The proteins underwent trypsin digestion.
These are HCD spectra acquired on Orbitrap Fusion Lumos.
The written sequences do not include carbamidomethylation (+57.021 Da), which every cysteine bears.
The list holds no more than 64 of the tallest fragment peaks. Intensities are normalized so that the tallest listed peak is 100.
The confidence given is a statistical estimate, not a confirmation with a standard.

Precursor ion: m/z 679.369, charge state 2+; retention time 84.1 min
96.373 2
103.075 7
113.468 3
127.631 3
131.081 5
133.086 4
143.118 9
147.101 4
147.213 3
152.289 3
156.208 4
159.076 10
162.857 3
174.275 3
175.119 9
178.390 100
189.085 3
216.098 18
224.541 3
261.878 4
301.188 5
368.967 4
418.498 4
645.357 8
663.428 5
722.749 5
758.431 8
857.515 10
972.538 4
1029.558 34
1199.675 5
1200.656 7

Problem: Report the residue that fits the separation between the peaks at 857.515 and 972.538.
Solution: Between the peaks lies a gap of 115.023, matching aspartate (D), for which the residue mass is 115.027.

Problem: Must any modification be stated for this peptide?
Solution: None.

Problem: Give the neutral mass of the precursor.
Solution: The calculation (m/z − 1.00728) × 2 returns 1356.723 Da.

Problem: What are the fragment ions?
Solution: 175.119 = y1 +R; 645.357 = y5; 857.515 = y7 +VL; 972.538 = y8 +D; 1029.558 = y9 +G; 159.076 = b2 +SA; 216.098 = b3 +G; 131.081 = a2

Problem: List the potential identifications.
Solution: SAGIGDVLEEVIR, 99%